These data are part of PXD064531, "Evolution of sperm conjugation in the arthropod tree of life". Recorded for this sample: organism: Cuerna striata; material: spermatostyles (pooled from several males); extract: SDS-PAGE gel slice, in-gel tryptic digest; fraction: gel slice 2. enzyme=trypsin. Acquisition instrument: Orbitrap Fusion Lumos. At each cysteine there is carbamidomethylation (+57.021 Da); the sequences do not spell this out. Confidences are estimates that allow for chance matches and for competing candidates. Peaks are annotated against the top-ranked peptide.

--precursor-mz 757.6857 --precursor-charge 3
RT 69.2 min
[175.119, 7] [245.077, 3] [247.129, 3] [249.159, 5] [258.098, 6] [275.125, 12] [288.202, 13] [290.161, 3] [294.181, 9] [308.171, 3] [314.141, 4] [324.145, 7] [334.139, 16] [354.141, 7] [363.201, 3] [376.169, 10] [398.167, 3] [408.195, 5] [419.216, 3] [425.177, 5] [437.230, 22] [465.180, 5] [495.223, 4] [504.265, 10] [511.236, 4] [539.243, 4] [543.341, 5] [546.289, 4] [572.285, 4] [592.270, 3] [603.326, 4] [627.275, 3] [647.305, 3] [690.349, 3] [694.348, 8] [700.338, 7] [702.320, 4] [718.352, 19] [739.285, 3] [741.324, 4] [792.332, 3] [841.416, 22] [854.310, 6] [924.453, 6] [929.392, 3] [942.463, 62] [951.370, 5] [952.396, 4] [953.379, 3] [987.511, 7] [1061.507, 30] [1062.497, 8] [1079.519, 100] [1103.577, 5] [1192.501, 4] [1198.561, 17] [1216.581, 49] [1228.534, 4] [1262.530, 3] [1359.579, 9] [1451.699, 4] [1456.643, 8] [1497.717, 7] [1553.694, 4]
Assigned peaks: y3 = 376.169 | y4 = 504.265 | y5 = 603.326 | y9^2+ = 539.243 | y12 = 1262.530 | y13 = 1359.579 | y14 = 1456.643 | b7 = 647.305 | b8 = 718.352 | b17 = 1553.694 | y7-18^2+ = 408.195 | b6-18 = 572.285 | b8-18 = 700.338 | a2 = 249.159 | a8 = 690.349
Sequences that fit:
1. LYQGAGGAPPPAGGDEDDVKDEL: 90%
Modified residues: none
Chemical formula: C97H147N25O38
Theoretical neutral mass: 2270.0339 Da
Error: +0.6 ppm
Intensity explained: 16%
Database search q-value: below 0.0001
Precursor neutral mass: 2270.035 Da